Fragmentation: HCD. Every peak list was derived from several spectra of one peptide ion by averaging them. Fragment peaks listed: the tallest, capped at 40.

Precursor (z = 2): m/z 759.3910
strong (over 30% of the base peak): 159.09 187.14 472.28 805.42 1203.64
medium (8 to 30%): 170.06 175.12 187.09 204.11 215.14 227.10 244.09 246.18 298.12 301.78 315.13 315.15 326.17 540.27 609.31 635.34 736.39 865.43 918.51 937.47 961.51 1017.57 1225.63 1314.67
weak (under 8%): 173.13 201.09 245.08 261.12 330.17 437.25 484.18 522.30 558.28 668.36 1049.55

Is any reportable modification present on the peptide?
None.

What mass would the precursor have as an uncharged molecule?
The m/z less the proton mass (1.00728), all multiplied by 2, is 1516.767 Da.

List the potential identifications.
WQGEVIPGEISFR (almost certain)

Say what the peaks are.
imm. W at 159.09, y1 at 175.12, b2-NH3 at 298.12, QGE internal at 315.13, b2 at 315.15, EIS internal at 330.17, b4-NH3 at 484.18, y4 at 522.30, y7 at 805.42, y8 at 918.51, y9 at 1017.57, y11 at 1203.64, y12-NH3 at 1314.67

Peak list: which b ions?
b2.

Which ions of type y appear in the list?
y1, y4, y7, y8, y9 and y11.

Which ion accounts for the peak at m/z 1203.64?
You are looking at y11 at m/z 1203.64, which corresponds to the last 11 residues (GEVIPGEISFR), charge 1+.

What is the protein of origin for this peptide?
Iron-sulfur cluster carrier protein (mrp, P0AF08), residues 355 to 367.